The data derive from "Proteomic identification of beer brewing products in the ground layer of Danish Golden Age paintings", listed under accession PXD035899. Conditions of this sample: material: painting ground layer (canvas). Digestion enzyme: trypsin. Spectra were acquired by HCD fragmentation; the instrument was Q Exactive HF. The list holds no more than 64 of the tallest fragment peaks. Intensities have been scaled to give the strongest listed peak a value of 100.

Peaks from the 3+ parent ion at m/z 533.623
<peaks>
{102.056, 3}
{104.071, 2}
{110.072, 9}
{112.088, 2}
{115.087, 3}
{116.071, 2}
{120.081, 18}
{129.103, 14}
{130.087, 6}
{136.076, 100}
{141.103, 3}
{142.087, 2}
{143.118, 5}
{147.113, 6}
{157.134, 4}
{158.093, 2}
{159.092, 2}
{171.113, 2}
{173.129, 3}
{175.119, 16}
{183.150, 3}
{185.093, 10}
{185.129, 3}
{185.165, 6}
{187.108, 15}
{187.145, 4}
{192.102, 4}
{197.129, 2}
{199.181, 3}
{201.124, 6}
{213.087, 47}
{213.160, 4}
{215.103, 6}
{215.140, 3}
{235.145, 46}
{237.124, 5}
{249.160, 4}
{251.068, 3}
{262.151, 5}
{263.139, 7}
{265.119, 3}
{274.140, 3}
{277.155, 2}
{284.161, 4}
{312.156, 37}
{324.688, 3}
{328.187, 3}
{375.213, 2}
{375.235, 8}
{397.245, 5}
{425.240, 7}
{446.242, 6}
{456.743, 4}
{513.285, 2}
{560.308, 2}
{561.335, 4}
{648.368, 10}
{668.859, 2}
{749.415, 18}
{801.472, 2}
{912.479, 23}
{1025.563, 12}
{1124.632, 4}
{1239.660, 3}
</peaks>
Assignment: VYPDVLYTSK(+58.01)LSR, probability 75% / something unlisted, probability 25%
Precursor neutral mass: 1597.847 Da
Marked peaks:
136.076,immonium Y
213.087,int(PD)
235.145,a2
312.156,int(PDV)
912.479,y7
749.415,y6
175.119,y1
187.108,int(DV-CO)
1025.563,y8
185.093,int(PD-CO)
648.368,y5
375.235,y3
425.240,int(PDVL)
263.139,b2
185.165,int(VL-CO)
446.242,y11+++
215.103,int(DV)
201.124,int(LS)
262.151,y2
237.124,int(YT-CO)
456.743,y7++
561.335,y4
249.160,int(LY-CO)
1124.632,y9
213.160,int(VL)
328.187,int(DVL)
173.129,int(LS-CO)
1239.660,y10
324.688,y5++
274.140,int(SK(+58.01))
265.119,int(YT)
668.859,y11++
277.155,int(LY)
158.093,y1-NH3
112.088,immonium R-NH3
513.285,y8++
375.213,y6++